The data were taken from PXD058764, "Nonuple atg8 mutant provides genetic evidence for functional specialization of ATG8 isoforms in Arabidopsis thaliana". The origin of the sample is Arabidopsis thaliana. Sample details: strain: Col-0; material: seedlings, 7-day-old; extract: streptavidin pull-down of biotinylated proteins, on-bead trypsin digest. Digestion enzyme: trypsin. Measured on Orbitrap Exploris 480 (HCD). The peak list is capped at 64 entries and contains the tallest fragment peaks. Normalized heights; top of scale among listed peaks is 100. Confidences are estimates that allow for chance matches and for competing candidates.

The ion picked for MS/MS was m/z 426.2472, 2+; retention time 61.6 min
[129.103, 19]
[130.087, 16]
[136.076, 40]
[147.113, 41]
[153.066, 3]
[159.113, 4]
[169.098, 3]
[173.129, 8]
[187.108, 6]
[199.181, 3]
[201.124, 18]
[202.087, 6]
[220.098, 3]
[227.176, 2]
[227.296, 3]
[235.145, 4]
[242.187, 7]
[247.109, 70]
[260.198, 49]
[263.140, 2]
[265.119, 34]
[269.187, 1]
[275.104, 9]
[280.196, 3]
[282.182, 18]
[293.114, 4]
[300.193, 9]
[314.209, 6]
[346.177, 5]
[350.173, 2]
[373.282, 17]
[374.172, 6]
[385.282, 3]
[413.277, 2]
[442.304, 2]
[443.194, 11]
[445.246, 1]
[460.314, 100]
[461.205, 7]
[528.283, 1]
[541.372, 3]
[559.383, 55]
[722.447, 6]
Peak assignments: 147.113 y1 +K, 260.198 y2 +L, 373.282 y3 +L, 460.314 y4 +S, 559.383 y5 +V, 280.196 y5^2, 722.447 y6 +Y, 293.114 b2 +EY, 129.103 y1-18, 130.087 y1-17, 242.187 y2-18, 442.304 y4-18, 541.372 y5-18, 275.104 b2-18, 374.172 b3-18, 461.205 b4-18, 265.119 a2, 159.113 VS-28 internal, 169.098 VS-18 internal, 173.129 SL-28 internal, 187.108 VS internal, 199.181 LL-28 internal, 201.124 SL internal, 227.176 LL internal, 235.145 YV-28 internal, 263.140 YV internal, 282.182 VSL-18 internal, 300.193 VSL internal, 314.209 SLL internal, 350.173 YVS internal, 413.277 VSLL internal, 136.076 imm. Y
Candidate: EYVSLLK
ID confidence: 0.99
Chemical formula: C40H66N8O12; Monoisotopic mass: 850.4800 Da; Intensity explained: 82%; Cleavages seen: 6 of 6; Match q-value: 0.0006; Observed mass: 850.480 Da